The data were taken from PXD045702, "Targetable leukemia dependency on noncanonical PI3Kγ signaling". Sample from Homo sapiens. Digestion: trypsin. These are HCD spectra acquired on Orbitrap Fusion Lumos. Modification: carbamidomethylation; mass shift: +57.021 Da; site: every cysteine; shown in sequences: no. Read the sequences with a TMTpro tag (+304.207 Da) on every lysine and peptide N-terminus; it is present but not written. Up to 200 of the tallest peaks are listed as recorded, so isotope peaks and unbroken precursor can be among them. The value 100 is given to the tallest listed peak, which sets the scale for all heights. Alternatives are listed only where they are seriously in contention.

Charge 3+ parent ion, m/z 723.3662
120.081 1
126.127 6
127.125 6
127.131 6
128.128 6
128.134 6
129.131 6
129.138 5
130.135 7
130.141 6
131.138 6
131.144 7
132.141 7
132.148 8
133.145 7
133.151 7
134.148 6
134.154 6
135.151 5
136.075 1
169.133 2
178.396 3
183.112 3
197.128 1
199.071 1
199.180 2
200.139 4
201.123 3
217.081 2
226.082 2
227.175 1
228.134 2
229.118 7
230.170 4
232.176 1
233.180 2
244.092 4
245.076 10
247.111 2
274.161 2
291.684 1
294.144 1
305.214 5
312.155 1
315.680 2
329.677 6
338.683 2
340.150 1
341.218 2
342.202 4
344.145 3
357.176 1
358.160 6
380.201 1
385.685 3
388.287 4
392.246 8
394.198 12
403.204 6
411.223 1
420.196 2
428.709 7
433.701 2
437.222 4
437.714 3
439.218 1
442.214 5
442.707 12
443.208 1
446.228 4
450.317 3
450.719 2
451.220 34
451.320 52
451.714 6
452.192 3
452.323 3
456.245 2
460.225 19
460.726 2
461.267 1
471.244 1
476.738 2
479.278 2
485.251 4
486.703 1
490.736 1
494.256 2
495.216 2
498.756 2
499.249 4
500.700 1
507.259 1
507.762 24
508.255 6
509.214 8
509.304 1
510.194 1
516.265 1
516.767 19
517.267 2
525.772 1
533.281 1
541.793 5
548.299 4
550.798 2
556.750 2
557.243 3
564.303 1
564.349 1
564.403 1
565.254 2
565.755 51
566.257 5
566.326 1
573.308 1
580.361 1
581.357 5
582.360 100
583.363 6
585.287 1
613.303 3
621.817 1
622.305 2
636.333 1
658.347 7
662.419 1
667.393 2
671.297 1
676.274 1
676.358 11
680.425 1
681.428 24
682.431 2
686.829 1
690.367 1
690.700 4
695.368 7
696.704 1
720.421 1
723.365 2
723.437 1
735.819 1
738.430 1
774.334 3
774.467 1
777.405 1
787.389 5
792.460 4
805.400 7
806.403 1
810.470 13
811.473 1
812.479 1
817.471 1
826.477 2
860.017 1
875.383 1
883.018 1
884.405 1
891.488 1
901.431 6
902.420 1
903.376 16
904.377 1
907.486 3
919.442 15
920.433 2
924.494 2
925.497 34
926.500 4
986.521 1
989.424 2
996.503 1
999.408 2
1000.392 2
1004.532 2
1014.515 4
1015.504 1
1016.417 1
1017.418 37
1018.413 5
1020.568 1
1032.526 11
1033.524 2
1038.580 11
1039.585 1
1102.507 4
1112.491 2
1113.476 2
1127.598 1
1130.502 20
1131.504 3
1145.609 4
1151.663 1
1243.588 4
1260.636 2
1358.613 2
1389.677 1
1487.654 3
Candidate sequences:
- SSS[Phospho]QENLLDEVMK: 0.95
Mass error: +1.8 ppm
Bonds covered: 11 of 12
Organism: Homo sapiens
Measured neutral mass: 2167.077 Da
Residues whose order the peaks leave open: S3-Q4
Annotated peaks:
126.127,reporter ion
127.125,reporter ion
127.131,reporter ion
128.128,reporter ion
128.134,reporter ion
129.131,reporter ion
129.138,reporter ion
130.135,reporter ion
130.141,reporter ion
131.138,reporter ion
131.144,reporter ion
132.141,reporter ion
132.148,reporter ion
133.145,reporter ion
133.151,reporter ion
134.148,reporter ion
134.154,reporter ion
135.151,reporter ion
199.180,internal LL-CO
200.139,internal NL-CO
201.123,internal LD-CO
217.081,internal DE-CO
226.082,internal EN-H2O
227.175,internal LL
228.134,internal NL
229.118,internal LD
244.092,internal EN
245.076,internal DE
291.684,y(2) 2+
305.214,cleaved tag
340.150,internal LDE-H2O
341.218,y(3) 2+
342.202,internal LLD
344.145,internal DEV
357.176,internal ENL
358.160,internal LDE
392.246,b(1)
451.320,y(1)
452.323,y(1) isotope
456.245,internal NLLD
461.267,b(2)-H2O
471.244,internal LLDE
479.278,b(2)
548.299,b(3)-H3PO4
564.349,y(2)-H2O
582.360,y(2)
583.363,y(2) isotope
676.358,b(4)-H3PO4
681.428,y(3)
682.431,y(3) isotope
690.700,p-H3PO4 3+
723.365,p 3+
774.334,b(4)
792.460,y(4)-H2O
805.400,b(5)-H3PO4
806.403,b(5)-H3PO4 isotope
810.470,y(4)
811.473,y(4) isotope
875.383,a(5)
903.376,b(5)
904.377,b(5) isotope
907.486,y(5)-H2O
919.442,b(6)-H3PO4
925.497,y(5)
926.500,y(5) isotope
989.424,a(6)
999.408,b(6)-H2O
1000.392,b(6)-NH3
1017.418,b(6)
1018.413,b(6) isotope
1020.568,y(6)-H2O
1032.526,b(7)-H3PO4
1033.524,b(7)-H3PO4 isotope
1038.580,y(6)
1039.585,y(6) isotope
1102.507,a(7)
1112.491,b(7)-H2O
1113.476,b(7)-NH3
1130.502,b(7)
1131.504,b(7) isotope
1145.609,b(8)-H3PO4
1151.663,y(7)
1243.588,b(8)
1260.636,b(9)-H3PO4
1358.613,b(9)
1389.677,b(10)-H3PO4
1487.654,b(10)